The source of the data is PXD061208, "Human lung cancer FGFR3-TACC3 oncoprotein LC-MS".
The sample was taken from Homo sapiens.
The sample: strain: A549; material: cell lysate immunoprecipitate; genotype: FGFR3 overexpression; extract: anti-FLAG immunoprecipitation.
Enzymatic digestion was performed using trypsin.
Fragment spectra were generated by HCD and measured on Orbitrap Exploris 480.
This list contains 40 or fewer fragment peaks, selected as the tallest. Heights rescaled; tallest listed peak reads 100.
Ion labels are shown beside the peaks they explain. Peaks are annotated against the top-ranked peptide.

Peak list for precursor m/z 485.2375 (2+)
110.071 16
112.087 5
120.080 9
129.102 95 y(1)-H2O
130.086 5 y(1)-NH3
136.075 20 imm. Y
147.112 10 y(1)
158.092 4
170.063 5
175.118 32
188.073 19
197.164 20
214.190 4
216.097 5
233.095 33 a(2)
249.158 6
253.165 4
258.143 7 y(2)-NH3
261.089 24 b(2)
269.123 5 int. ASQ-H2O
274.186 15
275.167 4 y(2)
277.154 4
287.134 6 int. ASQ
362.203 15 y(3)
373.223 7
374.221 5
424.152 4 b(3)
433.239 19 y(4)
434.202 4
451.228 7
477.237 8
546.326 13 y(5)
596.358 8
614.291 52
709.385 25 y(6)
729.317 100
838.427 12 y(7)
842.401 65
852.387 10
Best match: MEYLASQK [0.99]
Modified residues: none
Chemical formula: C42H68N10O14S
Theoretical neutral mass: 968.4637 Da
Precursor error: -3.4 ppm
Backbone bonds with an ion: 7 of 7
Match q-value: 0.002
Termini: one end was not made by the enzyme
Residues whose order the peaks leave open: none